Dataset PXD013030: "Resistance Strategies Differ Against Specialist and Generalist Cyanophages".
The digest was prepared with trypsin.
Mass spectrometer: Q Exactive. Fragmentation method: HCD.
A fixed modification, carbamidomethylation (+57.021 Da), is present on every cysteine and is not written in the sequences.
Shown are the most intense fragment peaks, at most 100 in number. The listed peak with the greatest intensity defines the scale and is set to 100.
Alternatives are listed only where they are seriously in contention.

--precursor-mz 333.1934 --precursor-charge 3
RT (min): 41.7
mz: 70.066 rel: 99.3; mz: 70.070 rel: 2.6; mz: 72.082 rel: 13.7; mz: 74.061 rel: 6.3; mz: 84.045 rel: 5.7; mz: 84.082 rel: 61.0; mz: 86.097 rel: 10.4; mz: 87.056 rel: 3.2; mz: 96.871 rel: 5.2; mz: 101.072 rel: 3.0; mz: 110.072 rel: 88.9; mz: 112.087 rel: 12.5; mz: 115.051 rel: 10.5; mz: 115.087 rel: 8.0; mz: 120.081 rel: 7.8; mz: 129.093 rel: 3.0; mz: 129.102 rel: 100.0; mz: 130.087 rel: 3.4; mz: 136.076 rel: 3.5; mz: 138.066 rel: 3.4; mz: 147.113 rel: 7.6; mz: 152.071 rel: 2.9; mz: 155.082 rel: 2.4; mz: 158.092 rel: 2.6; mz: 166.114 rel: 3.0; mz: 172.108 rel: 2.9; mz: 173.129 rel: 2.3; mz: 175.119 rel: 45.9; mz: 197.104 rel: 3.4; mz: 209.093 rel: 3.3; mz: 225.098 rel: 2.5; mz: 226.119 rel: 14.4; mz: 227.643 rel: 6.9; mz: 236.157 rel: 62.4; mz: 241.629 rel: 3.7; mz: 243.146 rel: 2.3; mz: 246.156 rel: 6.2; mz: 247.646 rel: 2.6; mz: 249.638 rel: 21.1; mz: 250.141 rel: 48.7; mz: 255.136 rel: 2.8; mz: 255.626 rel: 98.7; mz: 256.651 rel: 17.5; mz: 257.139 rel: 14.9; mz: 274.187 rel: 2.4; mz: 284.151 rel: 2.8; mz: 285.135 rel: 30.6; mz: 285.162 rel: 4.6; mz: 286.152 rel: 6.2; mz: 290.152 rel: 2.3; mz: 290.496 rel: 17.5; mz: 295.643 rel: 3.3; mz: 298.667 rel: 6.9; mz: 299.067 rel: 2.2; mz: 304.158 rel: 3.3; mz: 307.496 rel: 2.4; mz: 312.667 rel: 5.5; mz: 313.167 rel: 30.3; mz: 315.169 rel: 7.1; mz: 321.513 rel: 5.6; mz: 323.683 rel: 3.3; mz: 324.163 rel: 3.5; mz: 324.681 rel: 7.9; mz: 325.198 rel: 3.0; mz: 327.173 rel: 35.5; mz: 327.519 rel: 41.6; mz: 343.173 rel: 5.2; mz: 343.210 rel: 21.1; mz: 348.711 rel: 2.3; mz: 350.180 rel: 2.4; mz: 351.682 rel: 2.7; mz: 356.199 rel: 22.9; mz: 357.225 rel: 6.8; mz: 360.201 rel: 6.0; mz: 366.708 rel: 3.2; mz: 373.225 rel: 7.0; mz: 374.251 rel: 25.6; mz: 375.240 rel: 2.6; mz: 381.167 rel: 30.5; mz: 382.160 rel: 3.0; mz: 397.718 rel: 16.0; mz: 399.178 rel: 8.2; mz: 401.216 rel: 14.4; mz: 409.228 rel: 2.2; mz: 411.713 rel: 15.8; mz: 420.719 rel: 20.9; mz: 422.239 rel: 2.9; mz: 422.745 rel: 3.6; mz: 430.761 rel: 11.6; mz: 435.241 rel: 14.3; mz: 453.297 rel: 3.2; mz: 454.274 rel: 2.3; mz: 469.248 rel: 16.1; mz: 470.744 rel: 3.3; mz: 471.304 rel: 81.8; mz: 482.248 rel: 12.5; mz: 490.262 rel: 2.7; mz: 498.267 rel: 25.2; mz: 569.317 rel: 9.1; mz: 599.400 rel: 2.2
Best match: HFNKPARK (good, 90%)
Theoretical neutral mass: 996.5617 Da
Bond coverage: 6 of 7
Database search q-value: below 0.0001
Precursor neutral mass: 996.558 Da
Residues whose order the peaks leave open: A6-R7
Peak assignments:
| m/z | ion |
|---|---|
| 70.07 | imm P |
| 74.06 | y1++ |
| 84.08 | imm K-NH3 |
| 87.06 | imm N |
| 110.07 | imm H |
| 112.09 | imm R-NH3 |
| 120.08 | imm F |
| 129.10 | y1-H2O |
| 130.09 | y1-NH3 |
| 147.11 | y1 |
| 227.64 | y4-NH3++ |
| 236.16 | y4++ |
| 243.15 | int NK |
| 255.14 | b4-H2O++ |
| 255.63 | b4-NH3++ |
| 257.14 | a2 |
| 285.14 | b2 |
| 304.16 | b5-NH3++ |
| 312.67 | b5++ |
| 325.20 | int PAR |
| 327.52 | prec-NH3+++ |
| 348.71 | y6-NH3++ |
| 357.23 | y6++ |
| 374.25 | y3 |
| 381.17 | b3-H2O |
| 399.18 | b3 |
| 430.76 | y7++ |
| 453.30 | y4-H2O |
| 454.27 | y4-NH3 |
| 471.30 | y4 |
| 599.40 | y5 |